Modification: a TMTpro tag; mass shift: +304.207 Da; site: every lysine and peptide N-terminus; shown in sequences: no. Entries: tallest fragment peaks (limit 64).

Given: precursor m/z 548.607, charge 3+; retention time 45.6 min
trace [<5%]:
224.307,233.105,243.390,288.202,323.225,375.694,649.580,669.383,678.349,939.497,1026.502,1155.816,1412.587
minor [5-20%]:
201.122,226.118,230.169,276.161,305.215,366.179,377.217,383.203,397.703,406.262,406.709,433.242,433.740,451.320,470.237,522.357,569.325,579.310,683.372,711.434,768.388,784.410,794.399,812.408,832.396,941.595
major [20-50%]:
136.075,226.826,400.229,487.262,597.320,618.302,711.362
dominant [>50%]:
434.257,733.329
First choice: EYNTVDMSPQR
Confidence: 99%
Modified residues: only the fixed ones
Elemental formula: C63[13C]7H111N17[15N]2O24S
Order not fixed by the main ion series: P9-R11
Annotation:
136.075 imm(Y)
201.122 int. TV
226.118 int. PQ
305.215 intact tag
383.203 y_3-NH3
400.229 y_3
406.262 a_1
434.257 b_1
470.237 y_4-NH3
487.262 y_4
569.325 a_2
579.310 b_2-H2O
597.320 b_2
618.302 y_5
683.372 a_3
711.362 b_3
733.329 y_6
784.410 a_4
794.399 b_4-H2O
812.408 b_4
832.396 y_7
1026.502 b_6

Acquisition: Peptides were produced with trypsin as the protease. MS instrument: Orbitrap Fusion Lumos.